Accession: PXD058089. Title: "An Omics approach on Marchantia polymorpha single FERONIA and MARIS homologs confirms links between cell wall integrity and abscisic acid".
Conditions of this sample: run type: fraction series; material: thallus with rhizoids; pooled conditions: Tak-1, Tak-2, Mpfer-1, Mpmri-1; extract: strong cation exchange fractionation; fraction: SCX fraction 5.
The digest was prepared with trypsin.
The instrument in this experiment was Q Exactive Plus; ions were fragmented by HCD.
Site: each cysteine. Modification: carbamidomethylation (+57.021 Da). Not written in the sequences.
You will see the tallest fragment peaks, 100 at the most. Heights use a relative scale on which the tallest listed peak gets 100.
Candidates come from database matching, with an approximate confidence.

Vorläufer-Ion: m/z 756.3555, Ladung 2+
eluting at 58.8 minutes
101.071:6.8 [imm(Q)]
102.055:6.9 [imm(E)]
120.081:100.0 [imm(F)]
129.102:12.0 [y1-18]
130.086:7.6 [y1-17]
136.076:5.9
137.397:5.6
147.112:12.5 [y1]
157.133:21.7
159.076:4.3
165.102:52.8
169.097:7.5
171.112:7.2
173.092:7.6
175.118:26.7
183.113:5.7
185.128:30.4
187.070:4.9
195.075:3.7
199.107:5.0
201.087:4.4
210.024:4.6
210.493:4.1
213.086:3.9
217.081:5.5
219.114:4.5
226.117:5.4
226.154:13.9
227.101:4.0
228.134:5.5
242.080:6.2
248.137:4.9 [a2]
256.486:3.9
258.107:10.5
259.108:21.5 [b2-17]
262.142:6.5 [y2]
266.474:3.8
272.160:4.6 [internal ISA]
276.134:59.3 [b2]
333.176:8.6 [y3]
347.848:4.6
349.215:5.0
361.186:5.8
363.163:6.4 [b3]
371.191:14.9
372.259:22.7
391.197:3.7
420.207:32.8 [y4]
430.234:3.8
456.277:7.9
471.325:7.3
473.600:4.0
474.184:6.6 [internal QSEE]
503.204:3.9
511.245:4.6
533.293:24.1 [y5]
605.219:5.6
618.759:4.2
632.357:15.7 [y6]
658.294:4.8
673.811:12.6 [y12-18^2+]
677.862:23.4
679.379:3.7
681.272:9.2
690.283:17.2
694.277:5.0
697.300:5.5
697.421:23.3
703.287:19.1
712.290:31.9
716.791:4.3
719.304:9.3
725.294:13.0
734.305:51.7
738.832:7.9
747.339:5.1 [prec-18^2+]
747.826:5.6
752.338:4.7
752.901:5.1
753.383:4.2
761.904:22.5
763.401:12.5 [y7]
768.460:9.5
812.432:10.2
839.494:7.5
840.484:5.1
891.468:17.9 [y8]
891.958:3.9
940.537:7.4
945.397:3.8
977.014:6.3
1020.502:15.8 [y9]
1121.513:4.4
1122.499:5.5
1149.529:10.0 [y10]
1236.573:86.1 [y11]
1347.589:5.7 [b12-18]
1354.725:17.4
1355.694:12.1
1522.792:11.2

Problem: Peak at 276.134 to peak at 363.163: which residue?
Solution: They sit 87.029 apart, and that matches serine (S) (residue mass 87.032).

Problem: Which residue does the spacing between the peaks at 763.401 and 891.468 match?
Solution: Gap: 128.067 | Match: glutamine (Q) | Residue mass: 128.059

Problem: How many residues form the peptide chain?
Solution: Residues: 13.

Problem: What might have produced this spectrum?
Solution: FQSEEQMVISADK
Confidence: very strong

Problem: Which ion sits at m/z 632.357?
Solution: At m/z 632.357: y6, corresponding to the last 6 residues (VISADK), charge 1+.

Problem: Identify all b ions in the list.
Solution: b2 and b3.